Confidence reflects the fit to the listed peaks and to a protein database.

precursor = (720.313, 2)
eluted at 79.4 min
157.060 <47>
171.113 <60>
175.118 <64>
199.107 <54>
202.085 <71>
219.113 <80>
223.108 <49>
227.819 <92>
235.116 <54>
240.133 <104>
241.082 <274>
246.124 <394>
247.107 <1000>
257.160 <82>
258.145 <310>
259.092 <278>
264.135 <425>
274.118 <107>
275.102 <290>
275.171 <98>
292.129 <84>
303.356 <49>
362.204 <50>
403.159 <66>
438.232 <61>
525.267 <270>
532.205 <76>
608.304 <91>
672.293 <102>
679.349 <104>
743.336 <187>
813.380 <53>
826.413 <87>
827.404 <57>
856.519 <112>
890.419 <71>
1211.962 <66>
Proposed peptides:
* QYEEFAM[Oxidation]SYQK: 0.99
Modifications: oxidation on M7
Formula: C64H90N14O22S
Intensity explained: 44%
Cleavages seen: 7 of 10
Protein match: Regulator of nonsense transcripts 2 (Upf2, A2AT37)
Protein positions: 397-407
Neutral mass: 1438.611 Da
Explained peaks: y2-H2O (257.160) | y2-NH3 (258.145) | a2 (264.135) | b2-H2O (274.118) | b2-NH3 (275.102) | y2 (275.171) | b2 (292.129) | b3-H2O (403.159) | y3 (438.232) | y4 (525.267) | b4-H2O (532.205) | y5-CH4SO (608.304) | y5 (672.293) | y6 (743.336) | y7-CH4SO (826.413) | y7 (890.419)

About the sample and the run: The sample material stems from Mus musculus. Digest: trypsin. Instrument = Q Exactive; fragmentation = HCD.